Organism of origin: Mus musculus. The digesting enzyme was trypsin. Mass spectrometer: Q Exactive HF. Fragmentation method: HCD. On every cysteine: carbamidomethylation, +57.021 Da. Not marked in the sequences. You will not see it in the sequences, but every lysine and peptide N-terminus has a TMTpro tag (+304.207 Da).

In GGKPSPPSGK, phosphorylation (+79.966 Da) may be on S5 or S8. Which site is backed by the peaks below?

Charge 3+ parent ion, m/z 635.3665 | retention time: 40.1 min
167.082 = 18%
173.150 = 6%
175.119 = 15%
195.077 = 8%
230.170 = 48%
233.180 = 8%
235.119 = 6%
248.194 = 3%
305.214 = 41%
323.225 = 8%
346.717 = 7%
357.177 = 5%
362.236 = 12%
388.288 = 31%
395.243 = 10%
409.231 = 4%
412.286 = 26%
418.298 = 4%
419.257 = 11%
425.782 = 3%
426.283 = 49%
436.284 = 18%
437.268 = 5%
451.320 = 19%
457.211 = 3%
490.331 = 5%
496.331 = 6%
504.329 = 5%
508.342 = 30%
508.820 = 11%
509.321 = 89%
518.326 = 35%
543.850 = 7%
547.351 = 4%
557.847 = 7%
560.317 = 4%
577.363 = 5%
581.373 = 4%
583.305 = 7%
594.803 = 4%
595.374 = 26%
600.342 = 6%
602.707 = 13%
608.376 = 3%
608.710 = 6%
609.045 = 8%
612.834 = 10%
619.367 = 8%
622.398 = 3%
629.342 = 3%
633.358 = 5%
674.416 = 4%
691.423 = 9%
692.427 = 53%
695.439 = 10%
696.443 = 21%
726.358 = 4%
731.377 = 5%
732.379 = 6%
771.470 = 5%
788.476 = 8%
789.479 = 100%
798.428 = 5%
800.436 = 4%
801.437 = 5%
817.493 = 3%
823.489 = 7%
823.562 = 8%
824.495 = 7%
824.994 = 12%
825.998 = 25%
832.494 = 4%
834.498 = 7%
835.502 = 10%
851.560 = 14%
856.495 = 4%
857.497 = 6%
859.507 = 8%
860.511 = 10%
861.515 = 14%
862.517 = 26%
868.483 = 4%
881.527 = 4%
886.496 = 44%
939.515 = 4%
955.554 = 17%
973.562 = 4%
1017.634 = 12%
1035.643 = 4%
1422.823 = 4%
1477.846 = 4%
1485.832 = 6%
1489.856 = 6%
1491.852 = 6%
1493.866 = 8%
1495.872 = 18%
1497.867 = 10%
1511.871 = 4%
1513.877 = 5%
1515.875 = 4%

Localized to S5: GGKPS(+79.97)PPSGK. Take y3 at 595.374, y4 at 692.427 and y5 at 789.479: this evidence fits S5 and not S8.

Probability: 0.99
Ions assigned: 451.320 y1; 508.342 y2; 595.374 y3; 692.427 y4; 346.717 y4^2+; 789.479 y5; 395.243 y5^2+; 1485.832 y8; 362.236 b1; 419.257 b2; 851.560 b3; 426.283 b3^2+; 490.331 y2-H2O; 577.363 y3-H2O; 674.416 y4-H2O; 771.470 y5-H2O; 955.554 y7-H3PO4; 1017.634 b5-H3PO4; 509.321 b5-H3PO4^2+; 557.847 b6-H3PO4^2+; 823.562 a3; 602.707 prec-H3PO4^3+; 305.214 intact tag